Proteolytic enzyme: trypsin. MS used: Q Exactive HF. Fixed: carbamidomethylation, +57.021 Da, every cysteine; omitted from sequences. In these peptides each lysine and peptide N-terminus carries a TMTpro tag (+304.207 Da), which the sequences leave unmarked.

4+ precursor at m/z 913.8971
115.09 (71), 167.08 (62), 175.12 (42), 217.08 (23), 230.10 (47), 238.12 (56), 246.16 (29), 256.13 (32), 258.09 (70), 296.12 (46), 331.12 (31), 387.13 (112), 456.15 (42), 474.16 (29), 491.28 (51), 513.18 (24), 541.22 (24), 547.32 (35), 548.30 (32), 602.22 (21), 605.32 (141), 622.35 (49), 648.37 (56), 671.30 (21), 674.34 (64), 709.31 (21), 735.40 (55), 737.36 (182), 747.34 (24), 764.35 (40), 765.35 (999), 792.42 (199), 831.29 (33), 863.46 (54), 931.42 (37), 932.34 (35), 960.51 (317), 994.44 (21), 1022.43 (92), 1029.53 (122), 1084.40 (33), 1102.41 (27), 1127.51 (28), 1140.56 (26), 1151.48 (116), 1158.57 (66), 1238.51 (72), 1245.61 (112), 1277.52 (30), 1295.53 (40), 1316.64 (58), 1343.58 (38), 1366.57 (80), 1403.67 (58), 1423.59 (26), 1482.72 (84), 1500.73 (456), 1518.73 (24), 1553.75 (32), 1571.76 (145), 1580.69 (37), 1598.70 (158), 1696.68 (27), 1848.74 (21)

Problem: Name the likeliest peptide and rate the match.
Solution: GEGGCPCESGAGGDTSTVAPSASES(ph)PAGSTSTLAR, probability 0.99

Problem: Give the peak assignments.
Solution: {"y1": 175.12, "int(ES)": 217.08, "int(CP-CO)": 230.10, "int(APS-H2O)": 238.12, "y2": 246.16, "int(APS)": 256.13, "int(CP)": 258.09, "int(GGDT)": 331.12, "int(PCE)": 387.13, "int(PCES)": 474.16, "b2": 491.28, "y5": 547.32, "b3": 548.30, "int(PCESGA)": 602.22, "b4": 605.32, "y6": 648.37, "y7": 735.40, "a5": 737.36, "b5-H2O": 747.34, "b5": 765.35, "y8": 792.42, "y9": 863.46, "y10": 960.51, "a7": 994.44, "b7": 1022.43, "y11-H3PO4": 1029.53, "y11": 1127.51, "b8": 1151.48, "y12-H3PO4": 1158.57, "b9": 1238.51, "y13-H3PO4": 1245.61, "b10-H2O": 1277.52, "b10": 1295.53, "y14-H3PO4": 1316.64, "y13": 1343.58, "b11": 1366.57, "y15-H3PO4": 1403.67, "b12": 1423.59, "y16-H3PO4": 1500.73, "y17-H3PO4": 1571.76, "y16-H2O": 1580.69, "y16": 1598.70, "b15": 1696.68}

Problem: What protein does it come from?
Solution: Transmembrane protein 132A (Tmem132a, Q80WF4), residues 916 to 950.